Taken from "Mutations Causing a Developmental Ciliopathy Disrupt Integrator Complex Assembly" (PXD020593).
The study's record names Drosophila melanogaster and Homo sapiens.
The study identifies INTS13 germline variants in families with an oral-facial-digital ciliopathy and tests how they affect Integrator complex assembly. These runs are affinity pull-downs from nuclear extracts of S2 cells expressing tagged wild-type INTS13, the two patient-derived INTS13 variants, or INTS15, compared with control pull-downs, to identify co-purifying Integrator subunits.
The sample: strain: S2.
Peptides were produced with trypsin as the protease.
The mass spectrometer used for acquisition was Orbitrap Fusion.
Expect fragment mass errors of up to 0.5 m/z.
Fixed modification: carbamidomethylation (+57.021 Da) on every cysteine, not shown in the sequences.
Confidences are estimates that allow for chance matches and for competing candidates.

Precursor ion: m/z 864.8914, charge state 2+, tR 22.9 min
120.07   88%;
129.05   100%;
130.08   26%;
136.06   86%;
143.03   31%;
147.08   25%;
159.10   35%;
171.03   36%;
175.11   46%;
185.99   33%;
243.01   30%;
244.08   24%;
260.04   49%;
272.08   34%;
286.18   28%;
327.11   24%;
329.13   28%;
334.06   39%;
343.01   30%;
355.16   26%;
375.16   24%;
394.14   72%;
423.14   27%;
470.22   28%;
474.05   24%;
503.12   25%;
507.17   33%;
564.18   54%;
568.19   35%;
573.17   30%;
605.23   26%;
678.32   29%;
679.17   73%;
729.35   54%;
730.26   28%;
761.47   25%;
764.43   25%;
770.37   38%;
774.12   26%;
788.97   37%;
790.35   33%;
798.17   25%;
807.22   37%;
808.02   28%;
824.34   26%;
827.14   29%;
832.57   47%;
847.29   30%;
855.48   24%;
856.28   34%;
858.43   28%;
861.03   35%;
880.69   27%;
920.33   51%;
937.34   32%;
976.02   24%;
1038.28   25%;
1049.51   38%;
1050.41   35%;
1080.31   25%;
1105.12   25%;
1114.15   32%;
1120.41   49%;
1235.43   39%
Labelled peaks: 129.05 -> y1-H2O | 120.07 -> Imm-F | 679.17 -> y6 | 394.14 -> y3 | 564.18 -> y5 | 920.33 -> y8 | 1120.41 -> y10 | 1235.43 -> y11 | 1049.51 -> y9 | 807.22 -> y7 | 171.03 -> b2-H2O | 272.08 -> b3-H2O | 507.17 -> y4 | 329.13 -> b4-H2O | 147.08 -> y1
Top candidate: STTGFDAELQDGLSCK, probability 99%
Chemical formula: C71H113N19O29S; Error: +0.6 ppm; Backbone bonds with an ion: 10 of 15; Protein match: Inosine-5'-monophosphate dehydrogenase (ras, Q07152); Neutral mass: 1727.768 Da; Order taken from the database: S1-F5, S14-C15